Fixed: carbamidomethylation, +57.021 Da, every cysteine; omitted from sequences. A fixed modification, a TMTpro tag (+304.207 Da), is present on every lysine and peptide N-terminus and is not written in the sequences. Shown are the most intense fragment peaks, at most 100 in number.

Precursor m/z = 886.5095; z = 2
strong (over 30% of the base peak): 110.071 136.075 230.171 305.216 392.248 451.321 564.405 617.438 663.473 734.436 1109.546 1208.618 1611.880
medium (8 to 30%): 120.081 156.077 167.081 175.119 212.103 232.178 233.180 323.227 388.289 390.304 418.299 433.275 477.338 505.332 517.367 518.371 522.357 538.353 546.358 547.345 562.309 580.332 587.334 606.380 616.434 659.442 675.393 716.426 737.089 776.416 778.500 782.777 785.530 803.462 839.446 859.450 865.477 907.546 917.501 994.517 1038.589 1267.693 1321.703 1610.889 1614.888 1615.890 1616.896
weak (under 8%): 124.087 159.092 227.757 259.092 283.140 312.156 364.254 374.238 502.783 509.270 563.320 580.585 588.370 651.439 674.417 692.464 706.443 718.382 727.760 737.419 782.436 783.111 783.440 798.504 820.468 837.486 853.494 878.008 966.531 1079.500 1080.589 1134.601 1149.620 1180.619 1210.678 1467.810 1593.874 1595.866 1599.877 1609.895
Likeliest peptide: SLTQMEDVLK (99%)
Modified residues: only the fixed ones | Molecular formula: C65[13C]14H136N14[15N]4O24S | Theoretical neutral mass: 1771.0047 Da | Share of listed intensity explained: 40% | Cleavages seen: 9 of 9 | Protein's organism: Homo sapiens | Order not fixed by the main ion series: none
Peak labels: 305.22 is intact tag, 364.25 is a1, 392.25 is b1, 451.32 is y1, 477.34 is a2, 505.33 is b2, 564.41 is y2, 588.37 is b3-18, 606.38 is b3, 663.47 is y3, 706.44 is a4, 716.43 is b4-18, 734.44 is b4, 778.50 is y4, 837.49 is a5, 865.48 is b5, 907.55 is y5, 966.53 is a6, 994.52 is b6, 1038.59 is y6, 1109.55 is b7, 1149.62 is y7-17, 1180.62 is a8, 1208.62 is b8, 1267.69 is y8, 1321.70 is b9

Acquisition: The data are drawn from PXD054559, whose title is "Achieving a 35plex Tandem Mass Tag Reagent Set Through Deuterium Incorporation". The sample is from Homo sapiens. Conditions of this sample: material: cells. Enzyme: trypsin. Peptides were fragmented with HCD.